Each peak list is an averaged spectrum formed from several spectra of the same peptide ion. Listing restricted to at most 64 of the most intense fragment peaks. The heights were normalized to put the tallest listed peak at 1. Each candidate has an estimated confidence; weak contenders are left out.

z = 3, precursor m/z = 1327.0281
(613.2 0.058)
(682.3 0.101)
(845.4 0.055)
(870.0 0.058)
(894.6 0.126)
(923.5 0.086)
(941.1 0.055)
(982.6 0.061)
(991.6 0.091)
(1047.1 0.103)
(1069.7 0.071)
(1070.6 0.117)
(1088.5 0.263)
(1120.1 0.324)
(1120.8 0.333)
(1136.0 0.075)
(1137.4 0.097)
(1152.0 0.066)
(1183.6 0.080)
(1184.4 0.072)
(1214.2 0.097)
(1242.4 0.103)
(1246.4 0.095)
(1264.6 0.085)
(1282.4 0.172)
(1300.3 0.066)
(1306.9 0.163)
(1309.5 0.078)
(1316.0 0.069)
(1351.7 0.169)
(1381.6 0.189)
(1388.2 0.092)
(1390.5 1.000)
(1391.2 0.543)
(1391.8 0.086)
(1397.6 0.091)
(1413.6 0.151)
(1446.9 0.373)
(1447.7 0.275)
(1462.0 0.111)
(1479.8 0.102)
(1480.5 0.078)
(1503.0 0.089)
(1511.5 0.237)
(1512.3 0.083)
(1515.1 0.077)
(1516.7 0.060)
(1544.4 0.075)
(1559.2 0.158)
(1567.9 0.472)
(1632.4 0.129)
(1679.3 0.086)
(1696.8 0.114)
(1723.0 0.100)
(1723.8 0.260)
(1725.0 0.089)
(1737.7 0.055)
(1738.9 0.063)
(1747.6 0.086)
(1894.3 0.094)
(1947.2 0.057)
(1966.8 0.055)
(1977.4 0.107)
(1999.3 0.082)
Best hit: QPNFTEKLELPSLQDFGALLEEQSKEISTTIAFVR
Reliability: strong
Modifications: none; Calculated mass: 3978.0626 Da; Share of listed intensity explained: 49%; Taxon: Escherichia coli
Identified fragments: 894.6 is y8; 1264.6 is y11; 1351.7 is y12; 1479.8 is y13; 1737.7 is y15; 982.6 is y17²⁺; 1120.1 is y20²⁺; 1390.5 is y25²⁺; 1446.9 is y26²⁺; 1511.5 is y27²⁺; 1567.9 is y28²⁺; 1088.5 is y29³⁺; 1696.8 is y30²⁺; 1214.2 is y32³⁺; 845.4 is b7; 991.6 is b26³⁺; 1069.7 is b9-H2O; 1070.6 is b9-NH3; 1183.6 is b10-NH3; 1723.0 is b15-H2O; 1723.8 is b15-NH3; 1679.3 is b30-NH3²⁺ or b30-H2O²⁺; 1184.4 is b10-NH3+i; 1725.0 is b15-NH3+i

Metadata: The analysed material came from Escherichia coli. Ions fragmented via CID. Fragment masses are of low resolution, good to about 0.5 m/z.